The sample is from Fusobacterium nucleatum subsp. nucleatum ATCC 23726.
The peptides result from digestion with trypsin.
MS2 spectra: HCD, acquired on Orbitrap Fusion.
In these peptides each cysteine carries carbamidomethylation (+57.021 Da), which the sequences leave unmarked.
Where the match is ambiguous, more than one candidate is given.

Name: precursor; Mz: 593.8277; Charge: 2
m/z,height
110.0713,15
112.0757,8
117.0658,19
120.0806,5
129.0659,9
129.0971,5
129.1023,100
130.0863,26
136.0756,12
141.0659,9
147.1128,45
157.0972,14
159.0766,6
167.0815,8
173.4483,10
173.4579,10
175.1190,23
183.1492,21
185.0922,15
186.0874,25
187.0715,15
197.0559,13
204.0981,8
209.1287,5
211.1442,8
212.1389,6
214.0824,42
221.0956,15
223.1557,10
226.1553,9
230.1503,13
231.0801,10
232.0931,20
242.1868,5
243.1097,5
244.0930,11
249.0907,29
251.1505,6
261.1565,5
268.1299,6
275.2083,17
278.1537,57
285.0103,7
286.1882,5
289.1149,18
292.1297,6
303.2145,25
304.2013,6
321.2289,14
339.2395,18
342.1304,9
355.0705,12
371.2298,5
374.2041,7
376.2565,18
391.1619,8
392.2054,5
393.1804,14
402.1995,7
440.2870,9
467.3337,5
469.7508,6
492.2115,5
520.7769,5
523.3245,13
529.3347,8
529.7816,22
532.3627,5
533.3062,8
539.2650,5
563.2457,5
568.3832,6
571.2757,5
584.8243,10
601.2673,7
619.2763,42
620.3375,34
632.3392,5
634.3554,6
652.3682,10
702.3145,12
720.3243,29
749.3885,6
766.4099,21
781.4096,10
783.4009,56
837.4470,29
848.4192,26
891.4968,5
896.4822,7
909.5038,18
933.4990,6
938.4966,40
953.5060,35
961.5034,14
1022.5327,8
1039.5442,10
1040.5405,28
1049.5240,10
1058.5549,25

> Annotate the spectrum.
147.1128,y1
278.1537,y2
393.1804,y3
619.2763,y5
720.3243,y6
848.4192,y7
961.5034,y8
1058.5549,y9
529.7816,y9^2
226.1553,b2
339.2395,b3
467.3337,b4
568.3832,b5
909.5038,b8
1040.5405,b9
520.7769,b9^2
129.1023,y1-H2O
130.0863,y1-NH3
601.2673,y5-H2O
702.3145,y6-H2O
209.1287,b2-NH3
321.2289,b3-H2O
891.4968,b8-H2O
1022.5327,b9-H2O
584.8243,parent-H2O^2
342.1304,int(PED)
440.2870,int(PIKT)

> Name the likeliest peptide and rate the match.
KPIKTPEDMK (confidence 0.99)
Likely also present: M[Oxidation]TTANEFTKK, 2+, precursor 593.79. Ions: b2 249.0907, y2 275.2083, y3 376.2565, y4 523.3245, y5 652.3682, y6 766.4099, y7 837.4470, y8 938.4966, y9 1039.5442